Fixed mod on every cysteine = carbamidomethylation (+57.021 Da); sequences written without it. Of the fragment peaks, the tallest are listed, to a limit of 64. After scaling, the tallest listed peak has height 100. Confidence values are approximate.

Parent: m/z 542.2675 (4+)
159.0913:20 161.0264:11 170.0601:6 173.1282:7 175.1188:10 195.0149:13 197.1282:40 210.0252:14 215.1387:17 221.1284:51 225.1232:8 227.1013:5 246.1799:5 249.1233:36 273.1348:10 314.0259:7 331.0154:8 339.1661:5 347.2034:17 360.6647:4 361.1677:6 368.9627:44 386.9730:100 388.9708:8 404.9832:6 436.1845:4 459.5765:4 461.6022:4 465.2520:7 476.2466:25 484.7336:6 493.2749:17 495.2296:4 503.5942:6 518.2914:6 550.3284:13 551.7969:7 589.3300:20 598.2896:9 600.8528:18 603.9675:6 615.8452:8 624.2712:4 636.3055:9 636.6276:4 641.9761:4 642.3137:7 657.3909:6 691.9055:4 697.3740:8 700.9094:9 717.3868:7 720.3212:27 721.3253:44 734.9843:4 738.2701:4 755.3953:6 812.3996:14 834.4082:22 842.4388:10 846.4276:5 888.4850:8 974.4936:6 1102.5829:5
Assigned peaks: 159.0913 Imm-W, 175.1188 y1+, 215.1387 a2+, 225.1232 b2-H2O+, 339.1661 b3-H2O+, 347.2034 y3+, 465.2520 y11+++, 476.2466 y4+, 503.5942 y12+++, 551.7969 y9++, 589.3300 y5+, 603.9675 y14+++, 615.8452 y10++, 641.9761 y15+++, 642.3137 y15+++ M+1, 697.3740 y11++, 717.3868 y6+, 812.3996 y13++, 846.4276 y7+, 974.4936 y8+, 1102.5829 y9+
Potential peptides:
* ELNWDDYKKQEQLETAR (confident)
Formula: C94H144N26O33; Calculated monoisotopic mass: 2165.0389 Da; Error: +0.9 ppm; Share of listed intensity explained: 25%; Organism: Homo sapiens; Precursor neutral mass: 2165.041 Da; Stretches of unproven order: E1-L2, T15-A16

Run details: Species in the dataset: Homo sapiens and Mus musculus. The sample was digested using trypsin. The spectra were recorded on Q Exactive.